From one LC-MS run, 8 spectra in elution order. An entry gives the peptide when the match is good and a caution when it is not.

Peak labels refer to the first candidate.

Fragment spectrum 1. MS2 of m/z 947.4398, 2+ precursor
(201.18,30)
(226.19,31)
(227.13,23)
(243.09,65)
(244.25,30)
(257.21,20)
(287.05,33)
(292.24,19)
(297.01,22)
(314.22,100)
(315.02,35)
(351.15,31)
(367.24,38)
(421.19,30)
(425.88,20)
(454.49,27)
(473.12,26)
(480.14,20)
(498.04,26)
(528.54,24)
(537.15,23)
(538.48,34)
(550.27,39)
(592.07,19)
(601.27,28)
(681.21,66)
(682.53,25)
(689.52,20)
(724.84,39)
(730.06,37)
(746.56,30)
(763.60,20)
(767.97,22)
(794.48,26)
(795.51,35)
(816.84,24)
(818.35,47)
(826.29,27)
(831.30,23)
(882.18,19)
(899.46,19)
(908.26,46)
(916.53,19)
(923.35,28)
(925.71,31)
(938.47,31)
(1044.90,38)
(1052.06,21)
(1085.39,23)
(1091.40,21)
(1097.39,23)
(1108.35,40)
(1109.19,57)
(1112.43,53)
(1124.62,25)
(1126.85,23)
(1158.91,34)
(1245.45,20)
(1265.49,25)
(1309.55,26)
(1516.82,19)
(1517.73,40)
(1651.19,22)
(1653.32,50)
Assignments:
y3 +GM[+15.9949]K	351.15
y4 +E	480.14
y5 +G	537.15
y7 +GS	681.21
y8 +I	794.48
y9 +Q[+0.9840]	923.35
y10 +W	1109.19
y12 +SI	1309.55
y16²⁺	826.29
b2 +NQ	243.09
b3 +A	314.22
y10-H2O	1091.40
b2-NH3	226.19
b3-NH3	297.01
b4-H2O	367.24
precursor-H2O²⁺	938.47
Putative IDs: {"NQAAEASIWQ[+0.9840]IGSGEGM[+15.9949]K": "50%", "NQAAEASIWQIGSGEGM[+15.9949]K at M+1": "45%"}
A deamidated peptide is hard to tell from a heavier isotope of the unmodified one.

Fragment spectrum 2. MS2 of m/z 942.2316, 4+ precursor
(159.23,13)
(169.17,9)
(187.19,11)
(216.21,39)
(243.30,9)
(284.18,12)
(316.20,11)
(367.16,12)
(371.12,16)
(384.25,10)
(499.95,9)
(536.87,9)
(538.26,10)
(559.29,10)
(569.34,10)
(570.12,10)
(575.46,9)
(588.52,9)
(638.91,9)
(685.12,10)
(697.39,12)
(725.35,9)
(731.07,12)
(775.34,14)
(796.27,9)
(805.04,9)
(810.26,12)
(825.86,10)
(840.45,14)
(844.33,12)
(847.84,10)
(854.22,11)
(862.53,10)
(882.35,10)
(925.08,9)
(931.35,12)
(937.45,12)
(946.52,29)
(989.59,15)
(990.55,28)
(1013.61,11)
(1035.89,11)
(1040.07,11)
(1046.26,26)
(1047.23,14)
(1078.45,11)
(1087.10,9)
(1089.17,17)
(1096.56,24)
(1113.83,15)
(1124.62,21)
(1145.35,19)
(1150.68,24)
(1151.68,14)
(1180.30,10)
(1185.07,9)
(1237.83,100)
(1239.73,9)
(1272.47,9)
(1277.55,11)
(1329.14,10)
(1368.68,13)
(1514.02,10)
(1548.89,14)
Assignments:
y5	588.52
y6 +H	725.35
y7 +Q[+0.9840]	854.22
y13²⁺	775.34
y20²⁺	1096.56
y23²⁺ +PSV	1237.83
b2 +SQ	216.21
b4 +PA	384.25
y22-H2O²⁺	1180.30
b4-NH3	367.16
y17²⁺ or b9-H2O	946.52
Putative IDs: {"SQPAFMQSSLSQPSVVLSGTAIHNFPTVQ[+0.9840]HQELAK": "40%", "SQPAFMQSSLSQPSVVLSGTAIHN[+0.9840]FPTVQHQELAK": "30%", "SQPAFMQSSLSQPSVVLSGTAIHNFPTVQHQELAK at M+1": "5%"}

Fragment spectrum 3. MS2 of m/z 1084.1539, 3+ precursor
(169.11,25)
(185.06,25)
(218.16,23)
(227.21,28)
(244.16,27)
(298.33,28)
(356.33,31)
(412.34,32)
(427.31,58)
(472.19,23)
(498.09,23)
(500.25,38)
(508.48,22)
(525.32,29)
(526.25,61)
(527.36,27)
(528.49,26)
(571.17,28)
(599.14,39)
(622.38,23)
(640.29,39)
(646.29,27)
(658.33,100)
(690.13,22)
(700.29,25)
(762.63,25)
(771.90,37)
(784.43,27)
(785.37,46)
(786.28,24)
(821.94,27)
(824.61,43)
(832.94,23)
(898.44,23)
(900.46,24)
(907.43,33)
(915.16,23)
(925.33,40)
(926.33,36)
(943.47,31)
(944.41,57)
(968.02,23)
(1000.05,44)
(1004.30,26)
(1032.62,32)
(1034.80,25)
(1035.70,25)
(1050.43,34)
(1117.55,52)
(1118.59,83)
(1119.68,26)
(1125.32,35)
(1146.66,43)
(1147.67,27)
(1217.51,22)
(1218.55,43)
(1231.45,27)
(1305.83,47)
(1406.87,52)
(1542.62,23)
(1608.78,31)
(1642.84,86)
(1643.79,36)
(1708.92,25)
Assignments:
y2 +AK	218.16
y6	785.37
y7 +I	898.44
y9 +FT	1146.66
y15	1708.92
b5	500.25
b6 +A	571.17
b7 +S	658.33
b10 +PST	943.47
b16	1642.84
b16²⁺	821.94
b7-H2O	640.29
b15-H2O²⁺	762.63
a5 or b10²⁺	472.19
y6 M+1	786.28
y9 M+1	1147.67
b16 M+1	1643.79
Putative IDs: {"TPEGDASPSTPEENETTTTSAFTIQEYFAK at M+1": "35%", "TPEGDASPSTPEENETTTTSAFTIQ[+0.9840]EYFAK": "25%"}
A deamidated peptide is hard to tell from a heavier isotope of the unmodified one.

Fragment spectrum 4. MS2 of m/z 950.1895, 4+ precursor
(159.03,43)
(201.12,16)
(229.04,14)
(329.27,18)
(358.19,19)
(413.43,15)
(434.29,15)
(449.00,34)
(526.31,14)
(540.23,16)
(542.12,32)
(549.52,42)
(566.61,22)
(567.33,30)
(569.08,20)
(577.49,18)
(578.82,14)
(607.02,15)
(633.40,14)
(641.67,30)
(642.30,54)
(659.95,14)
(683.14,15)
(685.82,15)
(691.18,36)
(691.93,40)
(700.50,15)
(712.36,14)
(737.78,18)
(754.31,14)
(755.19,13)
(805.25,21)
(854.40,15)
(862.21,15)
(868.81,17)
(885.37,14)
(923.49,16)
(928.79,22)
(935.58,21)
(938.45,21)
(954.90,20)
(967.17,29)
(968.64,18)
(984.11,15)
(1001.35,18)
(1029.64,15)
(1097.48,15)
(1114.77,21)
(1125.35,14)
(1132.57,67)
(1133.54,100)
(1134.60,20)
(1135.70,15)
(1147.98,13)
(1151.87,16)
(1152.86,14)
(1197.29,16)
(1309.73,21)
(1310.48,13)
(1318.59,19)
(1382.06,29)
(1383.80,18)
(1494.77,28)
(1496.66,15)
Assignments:
y4	434.29
y7 +EEL	805.25
y10 +PTE	1132.57
y11 +W	1318.59
y11²⁺	659.95
y20²⁺	1151.87
b7	754.31
b10²⁺ +SLQ	542.12
b11²⁺ +A	577.49
b12²⁺ +E	642.30
b13²⁺ +V	691.18
b14 +I	1494.77
b25²⁺	1382.06
b27²⁺ +TE	1496.66
y2-NH3	201.12
y3-H2O	329.27
W immonium	159.03
Putative IDs: {"ADPGRQESLQAEVIPDPMEGEQTWPTEEELSEAK at M+1": "65%", "ADPGRQESLQ[+0.9840]AEVIPDPMEGEQTWPTEEELSEAK": "10%", "ADPGRQ[+0.9840]ESLQAEVIPDPMEGEQTWPTEEELSEAK": "5%"}

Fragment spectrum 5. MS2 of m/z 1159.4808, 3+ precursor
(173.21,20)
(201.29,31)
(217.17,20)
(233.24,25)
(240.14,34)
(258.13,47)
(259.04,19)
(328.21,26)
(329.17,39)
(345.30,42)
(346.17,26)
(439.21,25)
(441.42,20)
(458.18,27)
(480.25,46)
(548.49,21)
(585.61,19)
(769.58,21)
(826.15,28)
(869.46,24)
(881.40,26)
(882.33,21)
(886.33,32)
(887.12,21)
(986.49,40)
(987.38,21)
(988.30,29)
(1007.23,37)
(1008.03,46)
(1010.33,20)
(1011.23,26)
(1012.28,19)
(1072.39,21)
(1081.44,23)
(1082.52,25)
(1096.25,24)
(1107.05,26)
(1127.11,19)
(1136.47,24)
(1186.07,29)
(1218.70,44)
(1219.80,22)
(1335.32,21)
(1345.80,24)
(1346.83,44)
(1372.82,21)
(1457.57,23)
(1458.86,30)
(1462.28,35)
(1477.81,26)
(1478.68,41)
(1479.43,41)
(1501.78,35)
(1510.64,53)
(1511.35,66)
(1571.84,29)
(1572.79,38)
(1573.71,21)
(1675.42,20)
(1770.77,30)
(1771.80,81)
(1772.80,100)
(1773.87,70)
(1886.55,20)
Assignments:
y4	480.25
y8	881.40
y8²⁺	441.42
y9 +E	1010.33
y10 +A	1081.44
y11 +H	1218.70
y17²⁺	1007.23
b3 +LSG	258.13
b4 +A	329.17
b5 +E	458.18
b3-H2O	240.14
a2	173.21
a9	886.33
y11 M+1	1219.80
Putative IDs: {"LSGAEPDDEEYQEFEEM[+15.9949]LEHAESAQDFASR at M+1": "60%", "LSGAEPDDEEYQEFEEM[+15.9949]LEHAESAQ[+0.9840]DFASR": "15%", "LSGAEPDDEEYQ[+0.9840]EFEEM[+15.9949]LEHAESAQDFASR": "10%"}

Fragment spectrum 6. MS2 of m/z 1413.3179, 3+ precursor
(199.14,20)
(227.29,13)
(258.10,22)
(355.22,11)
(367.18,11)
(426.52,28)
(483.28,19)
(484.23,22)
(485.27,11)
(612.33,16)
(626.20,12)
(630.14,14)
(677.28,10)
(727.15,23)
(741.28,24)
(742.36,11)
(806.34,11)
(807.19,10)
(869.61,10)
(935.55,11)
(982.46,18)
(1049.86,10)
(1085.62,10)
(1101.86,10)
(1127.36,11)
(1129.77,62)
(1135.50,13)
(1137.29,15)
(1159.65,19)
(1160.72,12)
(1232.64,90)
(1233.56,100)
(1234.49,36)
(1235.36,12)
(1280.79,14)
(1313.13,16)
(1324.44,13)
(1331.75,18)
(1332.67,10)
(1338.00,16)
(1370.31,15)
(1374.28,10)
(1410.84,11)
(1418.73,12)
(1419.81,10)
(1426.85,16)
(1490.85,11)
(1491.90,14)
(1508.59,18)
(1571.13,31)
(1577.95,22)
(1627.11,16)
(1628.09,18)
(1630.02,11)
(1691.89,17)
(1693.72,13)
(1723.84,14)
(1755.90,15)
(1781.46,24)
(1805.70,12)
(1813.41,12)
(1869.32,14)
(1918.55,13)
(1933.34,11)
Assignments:
y10	1233.56
y11 +V	1332.67
y20²⁺	1159.65
y21²⁺ +M[+15.9949]	1232.64
y22²⁺ +C[+57.0215]	1313.13
y26²⁺	1571.13
y27²⁺ +L	1627.11
y28²⁺ +E	1691.89
y29²⁺ +Q	1755.90
y30²⁺ +D	1813.41
b3 +LLQ	355.22
b4 +E	484.23
b5 +Q	612.33
b22²⁺	1374.28
a2	199.14
y25²⁺ or y13	1490.85
y32-NH3²⁺ or y32-H2O²⁺	1933.34
y10 M+1	1234.49
Putative IDs: {"LLQEQDQELC[+57.0215]EILC[+57.0215]M[+15.9949]PHYDIDSASVPSLEELN[+0.9840]QFR at M+1": "65%", "LLQEQDQELC[+57.0215]EILC[+57.0215]M[+15.9949]PHYDIDSASVPSLEELNQ[+0.9840]FR at M+1": "20%"}

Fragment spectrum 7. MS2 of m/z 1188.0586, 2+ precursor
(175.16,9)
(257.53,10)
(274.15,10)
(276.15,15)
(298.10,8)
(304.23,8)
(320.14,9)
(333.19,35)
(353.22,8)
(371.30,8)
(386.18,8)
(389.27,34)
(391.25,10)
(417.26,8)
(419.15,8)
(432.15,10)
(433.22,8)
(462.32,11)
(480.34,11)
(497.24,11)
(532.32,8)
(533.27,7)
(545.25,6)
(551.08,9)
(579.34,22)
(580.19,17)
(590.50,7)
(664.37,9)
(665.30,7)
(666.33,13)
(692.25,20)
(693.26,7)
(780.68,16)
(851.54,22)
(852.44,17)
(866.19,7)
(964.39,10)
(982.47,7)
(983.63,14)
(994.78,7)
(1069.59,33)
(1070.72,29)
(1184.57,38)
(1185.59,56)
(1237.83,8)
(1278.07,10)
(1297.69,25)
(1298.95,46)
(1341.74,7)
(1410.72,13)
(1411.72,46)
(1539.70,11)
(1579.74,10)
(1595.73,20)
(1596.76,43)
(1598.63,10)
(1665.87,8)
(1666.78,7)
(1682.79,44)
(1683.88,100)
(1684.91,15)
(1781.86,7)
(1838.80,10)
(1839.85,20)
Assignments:
y1 +R	175.16
y2 +T	276.15
y3 +G	333.19
y4 +V	432.15
y5 +F	579.34
y6 +S	666.33
y8 +AN	851.54
y9 +M	982.47
y10 +S	1069.59
y11 +D	1184.57
y12 +I	1297.69
y13 +L	1410.72
y15 +GQ	1595.73
y16 +S	1682.79
y17 +V	1781.86
y18 +G	1838.80
b2 +LC[+57.0215]	274.15
b3 +D	389.27
b6 +FGV	692.25
b9 +SGQ	964.39
y16-NH3	1665.87
b3-H2O	371.30
a6	664.37
b6 M+1	693.26
y16-NH3 M+1	1666.78
Putative IDs: {"LC[+57.0215]DFGVSGQLIDSMANSFVGTR at M+1": "80%", "LC[+57.0215]DFGVSGQ[+0.9840]LIDSMANSFVGTR": "5%"}
A deamidated peptide is hard to tell from a heavier isotope of the unmodified one.

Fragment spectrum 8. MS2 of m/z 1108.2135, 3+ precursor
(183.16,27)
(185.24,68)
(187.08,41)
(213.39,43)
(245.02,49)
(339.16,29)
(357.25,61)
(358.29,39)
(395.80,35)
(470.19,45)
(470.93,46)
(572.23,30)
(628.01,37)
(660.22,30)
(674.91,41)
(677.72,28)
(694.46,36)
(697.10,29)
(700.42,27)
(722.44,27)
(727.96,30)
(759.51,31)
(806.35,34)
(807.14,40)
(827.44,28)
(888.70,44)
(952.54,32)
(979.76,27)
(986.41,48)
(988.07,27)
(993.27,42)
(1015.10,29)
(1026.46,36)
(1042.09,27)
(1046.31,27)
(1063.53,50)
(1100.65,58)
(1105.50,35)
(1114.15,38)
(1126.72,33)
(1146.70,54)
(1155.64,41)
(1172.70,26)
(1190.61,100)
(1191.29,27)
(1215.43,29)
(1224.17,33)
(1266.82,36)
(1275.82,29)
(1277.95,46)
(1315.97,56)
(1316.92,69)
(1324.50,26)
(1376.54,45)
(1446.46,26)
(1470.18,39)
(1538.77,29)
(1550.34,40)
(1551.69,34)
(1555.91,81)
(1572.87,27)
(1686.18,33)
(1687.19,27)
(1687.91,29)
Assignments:
y3 +PLK	357.25
y4 +L	470.19
y7 +LQ[+0.9840]D	827.44
y9 +LC[+57.0215]	1100.65
y10 +D	1215.43
y11 +T	1316.92
y20²⁺	1146.70
y21²⁺ +S	1190.61
y25²⁺	1376.54
y28²⁺ +DED	1555.91
b2 +VL	213.39
b5 +DED	572.23
y3-H2O	339.16
a2	185.24
Putative IDs: {"VLDEDSDGISPEEHLLSGITDLC[+57.0215]LQ[+0.9840]DLPLK": "80%"}

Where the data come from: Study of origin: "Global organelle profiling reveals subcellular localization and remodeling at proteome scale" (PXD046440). Species in the dataset: Homo sapiens and Human coronavirus OC43. The study maps the subcellular location of human proteins by immuno-capture of organelles and subcellular structures from HEK293 cells carrying CRISPR-introduced endogenous tags, followed by mass spectrometry. It also profiles how protein localization changes after infection with coronavirus OC43. A centrifugation-based nuclear/organelle/cytosol fractionation complements the immunoprecipitations. Conditions of this sample: strain: HEK293; material: cells. Digestion of the proteins employed trypsin. The fragmentation method was HCD, and the measurements were made on Orbitrap Fusion Lumos. Low-resolution MS/MS; allow 0.5 m/z on fragment masses.